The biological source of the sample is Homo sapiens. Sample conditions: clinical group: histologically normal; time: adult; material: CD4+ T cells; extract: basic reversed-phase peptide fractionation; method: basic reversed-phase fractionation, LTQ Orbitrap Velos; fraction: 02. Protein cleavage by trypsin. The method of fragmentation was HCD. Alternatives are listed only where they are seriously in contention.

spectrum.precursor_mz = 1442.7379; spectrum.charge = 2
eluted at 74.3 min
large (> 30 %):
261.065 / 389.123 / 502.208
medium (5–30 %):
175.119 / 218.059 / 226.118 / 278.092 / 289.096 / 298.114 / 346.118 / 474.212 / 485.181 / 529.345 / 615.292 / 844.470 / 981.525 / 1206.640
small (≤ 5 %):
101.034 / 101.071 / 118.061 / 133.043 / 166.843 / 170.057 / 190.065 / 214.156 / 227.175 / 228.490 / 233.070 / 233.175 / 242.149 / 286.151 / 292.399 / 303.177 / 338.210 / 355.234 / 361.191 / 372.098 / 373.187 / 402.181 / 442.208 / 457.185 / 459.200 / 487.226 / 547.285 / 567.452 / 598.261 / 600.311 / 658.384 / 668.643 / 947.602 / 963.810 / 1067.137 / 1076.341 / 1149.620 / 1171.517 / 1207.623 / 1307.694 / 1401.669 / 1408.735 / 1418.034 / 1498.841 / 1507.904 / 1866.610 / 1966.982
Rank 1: (+43.01)-GC(+57.02)QLLVYPGAFNLTTGPAHWELLQR
Reliability: 99%
Runners-up: none found
Modified residues: carbamylation on the N-terminus and carbamidomethylation on C2; Formula: C131H198N36O36S; Calculated monoisotopic mass: 2883.4490 Da; Mass error: +4.2 ppm; Protein: Omega-amidase NIT2 (NIT2, Q9NQR4); Residues: 169-193; Neutral mass: 2883.461 Da
Identified fragments:
101.034 → b1
101.071 → imm(Q)
133.043 → imm(C(cam))
175.119 → y1
214.156 → int QL-CO
226.118 → int PGA
227.175 → int LL
233.070 → a2
242.149 → int QL
261.065 → b2
286.151 → y2-NH3
289.096 → int C(+57.02)Q
303.177 → y2
355.234 → int QLL
372.098 → b3-NH3
373.187 → int PGAF
389.123 → b3
402.181 → int C(+57.02)QL
474.212 → a4
485.181 → b4-NH3
487.226 → int PGAFN
502.208 → b4
529.345 → y4
598.261 → b5-NH3
600.311 → int PGAFNL
615.292 → b5
658.384 → y5
844.470 → y6
981.525 → y7
1149.620 → y9
1206.640 → y10
1307.694 → y11
1408.735 → y12